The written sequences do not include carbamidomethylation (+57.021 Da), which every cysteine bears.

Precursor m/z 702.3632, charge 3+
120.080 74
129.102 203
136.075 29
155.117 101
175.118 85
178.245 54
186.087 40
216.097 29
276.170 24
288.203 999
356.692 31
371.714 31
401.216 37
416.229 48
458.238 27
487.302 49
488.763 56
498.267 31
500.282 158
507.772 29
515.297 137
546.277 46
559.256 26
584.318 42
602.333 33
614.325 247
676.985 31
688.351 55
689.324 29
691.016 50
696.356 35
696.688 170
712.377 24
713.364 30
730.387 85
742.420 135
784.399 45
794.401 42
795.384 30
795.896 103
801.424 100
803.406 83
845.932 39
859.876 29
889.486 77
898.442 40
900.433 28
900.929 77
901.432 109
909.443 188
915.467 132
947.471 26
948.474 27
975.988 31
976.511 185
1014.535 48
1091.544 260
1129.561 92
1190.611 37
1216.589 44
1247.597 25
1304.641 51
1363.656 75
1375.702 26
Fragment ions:
175.118	y1
288.203	y2
500.282	y4
614.325	y5
742.420	y6
371.714	y6 2+
889.486	y7
976.511	y8
488.763	y8 2+
1091.544	y9
546.277	y9 2+
1190.611	y10
1375.702	y12
688.351	y12 2+
795.896	y14 2+
947.471	y17 2+
975.988	y18 2+
155.117	b1
416.229	b4
515.297	b5
602.333	b6
730.387	b7
801.424	b8
401.216	b8 2+
915.467	b9
458.238	b9 2+
1014.535	b10
507.772	b10 2+
1129.561	b11
1216.589	b12
1363.656	b13
803.406	b15 2+
909.443	b17 2+
498.267	b5-NH3
584.318	b6-H2O
712.377	b7-H2O
713.364	b7-NH3
356.692	b7-H2O 2+
784.399	b8-NH3
898.442	b9-NH3
794.401	b15-H2O 2+
900.433	b17-H2O 2+
900.929	b17-NH3 2+
487.302	a5
696.356	precursor-H2O 3+
696.688	precursor-NH3 3+
186.087	int. AN
216.097	int. SQ
276.170	int. FK
120.080	imm(F)
901.432	b17-NH3 2+ 13C
First choice: [Delta:H(2)C(2)]-KGGFVSQANVDSFKNPDIR, 90%
Mods: an acetaldehyde adduct on the N-terminus | Theoretical neutral mass: 2104.0702 Da | Error: -1.1 ppm | Matched intensity: 88% | Cleavages seen: 16 of 18 | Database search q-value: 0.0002

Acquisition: The sample was taken from Prevotella intermedia ATCC 25611 = DSM 20706. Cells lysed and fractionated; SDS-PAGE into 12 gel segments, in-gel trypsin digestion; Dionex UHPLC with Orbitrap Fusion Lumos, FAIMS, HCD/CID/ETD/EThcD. Sample details: strain: ATCC 25611. Digestion enzyme: trypsin. The experiment used Orbitrap Fusion Lumos as its mass spectrometer.